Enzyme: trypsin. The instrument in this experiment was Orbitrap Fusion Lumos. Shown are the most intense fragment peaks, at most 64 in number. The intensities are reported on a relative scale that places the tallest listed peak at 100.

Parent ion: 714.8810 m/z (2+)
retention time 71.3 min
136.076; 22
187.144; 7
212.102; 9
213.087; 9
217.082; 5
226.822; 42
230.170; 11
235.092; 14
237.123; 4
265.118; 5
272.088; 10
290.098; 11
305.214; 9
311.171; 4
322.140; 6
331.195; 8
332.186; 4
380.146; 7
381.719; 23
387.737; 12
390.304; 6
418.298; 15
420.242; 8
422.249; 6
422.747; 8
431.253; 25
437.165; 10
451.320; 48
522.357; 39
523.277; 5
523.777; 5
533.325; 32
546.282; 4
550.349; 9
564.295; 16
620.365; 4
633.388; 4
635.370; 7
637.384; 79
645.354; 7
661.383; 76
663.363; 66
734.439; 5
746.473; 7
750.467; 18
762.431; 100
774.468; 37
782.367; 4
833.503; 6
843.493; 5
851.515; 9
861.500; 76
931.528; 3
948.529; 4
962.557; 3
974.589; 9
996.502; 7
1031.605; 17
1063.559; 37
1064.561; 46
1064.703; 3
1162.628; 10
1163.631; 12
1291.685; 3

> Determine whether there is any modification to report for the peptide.
Yes, a TMTpro tag on the N-terminus.

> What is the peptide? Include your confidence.
[TMTpro]-DGSVVVLGYTD - 99%

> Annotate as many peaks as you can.
762.431 (b5); 861.500 (b6); 663.363 (b4); 136.076 (immonium Y); 1031.605 (b8); 564.295 (b3); 235.092 (y2); 437.165 (y4-18); 974.589 (b7); 305.214 (intact tag); 420.242 (b1); 645.354 (b4-18); 635.370 (a4); 380.146 (y3-18); 833.503 (a6); 322.140 (int GYT); 843.493 (b6-18); 734.439 (a5); 217.082 (y2-18); 546.282 (b3-18)